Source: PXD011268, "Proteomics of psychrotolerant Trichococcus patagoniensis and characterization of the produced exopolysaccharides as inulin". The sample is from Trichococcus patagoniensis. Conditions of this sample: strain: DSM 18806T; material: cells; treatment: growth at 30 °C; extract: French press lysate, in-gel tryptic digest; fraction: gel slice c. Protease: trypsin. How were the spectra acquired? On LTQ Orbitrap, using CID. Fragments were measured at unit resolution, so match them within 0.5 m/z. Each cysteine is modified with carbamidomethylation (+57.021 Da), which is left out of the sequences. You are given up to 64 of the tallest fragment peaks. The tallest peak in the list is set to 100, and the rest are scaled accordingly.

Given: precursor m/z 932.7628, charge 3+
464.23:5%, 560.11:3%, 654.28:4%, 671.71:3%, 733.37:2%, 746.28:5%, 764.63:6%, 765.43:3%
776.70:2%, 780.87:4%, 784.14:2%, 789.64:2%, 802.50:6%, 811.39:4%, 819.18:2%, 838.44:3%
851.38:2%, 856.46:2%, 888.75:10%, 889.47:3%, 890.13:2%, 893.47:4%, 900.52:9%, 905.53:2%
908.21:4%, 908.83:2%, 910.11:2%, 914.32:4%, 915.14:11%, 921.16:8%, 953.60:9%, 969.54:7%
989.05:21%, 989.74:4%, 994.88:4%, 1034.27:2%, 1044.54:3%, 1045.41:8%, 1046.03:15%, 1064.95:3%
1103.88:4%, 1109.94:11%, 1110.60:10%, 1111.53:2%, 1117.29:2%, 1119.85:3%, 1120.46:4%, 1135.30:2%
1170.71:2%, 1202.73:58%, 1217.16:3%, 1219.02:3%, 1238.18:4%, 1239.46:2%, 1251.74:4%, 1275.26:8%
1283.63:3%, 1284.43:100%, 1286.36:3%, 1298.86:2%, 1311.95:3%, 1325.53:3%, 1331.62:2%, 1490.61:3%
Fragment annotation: 1284.43 = y22 2+; 1202.73 = y21 2+ or b21 2+; 989.05 = y17 2+; 1109.94 = y19 2+ or b19 2+; 888.75 = y15 2+; 953.60 = y16 2+; 1045.41 = y18 2+; 464.23 = y4; 1238.18 = b22 2+; 838.44 = y14 2+; 1325.53 = b12
First choice: TQYGQEIAETFGMREM[Oxidation]EVTDAAFR
Posterior probability: 55%
Alternatives: TQYGQEIAETFGM[Oxidation]REMEVTDAAFR (confidence 45%)
Protein match: Ornithine carbamoyltransferase (C8U37_11383, A0A2T5IIQ2); Residues: 292-315